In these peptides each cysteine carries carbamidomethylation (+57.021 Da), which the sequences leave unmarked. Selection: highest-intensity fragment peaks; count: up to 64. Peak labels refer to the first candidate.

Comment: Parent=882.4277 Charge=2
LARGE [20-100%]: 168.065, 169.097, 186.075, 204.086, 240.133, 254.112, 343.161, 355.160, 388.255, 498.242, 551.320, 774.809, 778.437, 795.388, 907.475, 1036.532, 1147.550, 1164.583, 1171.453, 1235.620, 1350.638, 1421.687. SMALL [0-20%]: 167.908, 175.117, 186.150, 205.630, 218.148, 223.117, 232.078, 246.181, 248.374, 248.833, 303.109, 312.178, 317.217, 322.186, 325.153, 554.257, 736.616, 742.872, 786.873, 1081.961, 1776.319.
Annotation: PAAD internal (355.160), y12 (1350.638), y10 (1164.583), y15(2+) (795.388), PA internal (169.097), y9 (1036.532), y11 (1235.620), y13 (1421.687), PAA internal (240.133), y10-NH3 (1147.550), b3-H2O (254.112), y8 (907.475), y4 (388.255), y5 (551.320), y7 (778.437), b4 (343.161), y2 (246.181), y15-NH3(2+) (786.873), b4-H2O (325.153), PAADAQ internal (554.257), y3 (317.217)
Leading candidate: SSPAADAQEENLYAAVK
Probability correct: 0.99
Competing matches: none found
Molecular formula: C75H118N20O29 | Intensity explained: 68% | Stretches of unproven order: P3-A4, N11-L12, V16-K17

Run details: This one is from Homo sapiens. The protease here was trypsin. The experiment used HCD for fragmentation.